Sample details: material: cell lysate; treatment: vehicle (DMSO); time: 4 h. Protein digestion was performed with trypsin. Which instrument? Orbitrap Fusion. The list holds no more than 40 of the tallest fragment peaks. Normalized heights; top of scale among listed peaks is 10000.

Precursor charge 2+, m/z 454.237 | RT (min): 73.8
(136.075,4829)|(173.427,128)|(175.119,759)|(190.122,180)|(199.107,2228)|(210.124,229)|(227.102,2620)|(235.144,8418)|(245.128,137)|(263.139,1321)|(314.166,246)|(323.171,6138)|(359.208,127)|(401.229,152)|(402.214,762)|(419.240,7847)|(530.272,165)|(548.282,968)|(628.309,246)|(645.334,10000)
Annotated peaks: 645.334 = y5, 235.144 = a2, 419.240 = y3, 323.171 = y5(2+), 136.075 = imm Y, 227.102 = internal-PE, 199.107 = internal-PE-CO, 263.139 = b2, 548.282 = y4, 402.214 = y3-NH3, 175.119 = y1, 628.309 = y5-NH3, 314.166 = y5-H2O(2+), 530.272 = y4-H2O, 401.229 = y3-H2O, 245.128 = b2-H2O
Likeliest peptide: YVPEPFR
Probability correct: 99%
Lower-ranked matches: nothing close
Formula: C44H62N10O11
Monoisotopic mass: 906.4600 Da
Backbone bonds with an ion: 4 of 6
Order not fixed by the main ion series: Y1-V2, P5-F6